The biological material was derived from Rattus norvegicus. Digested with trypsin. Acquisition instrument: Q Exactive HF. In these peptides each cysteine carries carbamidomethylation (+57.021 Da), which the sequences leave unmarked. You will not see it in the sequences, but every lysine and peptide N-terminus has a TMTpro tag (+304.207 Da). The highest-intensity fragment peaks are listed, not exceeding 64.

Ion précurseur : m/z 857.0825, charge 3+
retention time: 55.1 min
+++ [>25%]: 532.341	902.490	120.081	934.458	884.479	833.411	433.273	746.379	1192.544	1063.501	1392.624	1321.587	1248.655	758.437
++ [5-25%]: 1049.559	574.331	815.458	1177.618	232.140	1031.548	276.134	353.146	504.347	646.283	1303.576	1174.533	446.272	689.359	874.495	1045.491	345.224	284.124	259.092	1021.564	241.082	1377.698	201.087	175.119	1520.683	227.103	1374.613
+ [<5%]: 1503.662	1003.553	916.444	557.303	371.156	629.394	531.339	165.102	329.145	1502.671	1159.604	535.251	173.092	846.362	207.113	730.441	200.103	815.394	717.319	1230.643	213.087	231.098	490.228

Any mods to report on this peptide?
Nope.

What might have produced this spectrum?
QVPEGSFQAEEETSGDQTLGR
P(correct): 99%

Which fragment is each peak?
120.08	Imm-F
173.09	int AE-CO
175.12	y(1)
200.10	int QA
201.09	int AE
213.09	int ET-H2O
227.10	int PE
231.10	int ET
232.14	y(2)
241.08	int EE-H2O
259.09	int EE
276.13	int FQ
284.12	int PEG
329.15	int QAE
345.22	y(3)
371.16	int PEGS
433.27	b(1)
446.27	y(4)
504.35	a(2)
532.34	b(2)
557.30	y(5)-NH3
574.33	y(5)
629.39	b(3)
646.28	int PEGSFQ
689.36	y(6)
730.44	a(4)
746.38	y(7)
758.44	b(4)
815.39	y(8)-H2O
815.46	b(5)
833.41	y(8)
874.50	a(6)
884.48	b(6)-H2O
902.49	b(6)
916.44	y(9)-H2O
934.46	y(9)
1021.56	a(7)
1031.55	b(7)-H2O
1045.49	y(10)-H2O
1049.56	b(7)
1063.50	y(10)
1159.60	b(8)-H2O
1174.53	y(11)-H2O
1177.62	b(8)
1192.54	y(11)
1230.64	b(9)-H2O
1248.66	b(9)
1303.58	y(12)-H2O
1321.59	y(12)
1374.61	y(13)-H2O
1377.70	b(10)
1392.62	y(13)
1502.67	y(14)-H2O
1503.66	y(14)-NH3
1520.68	y(14)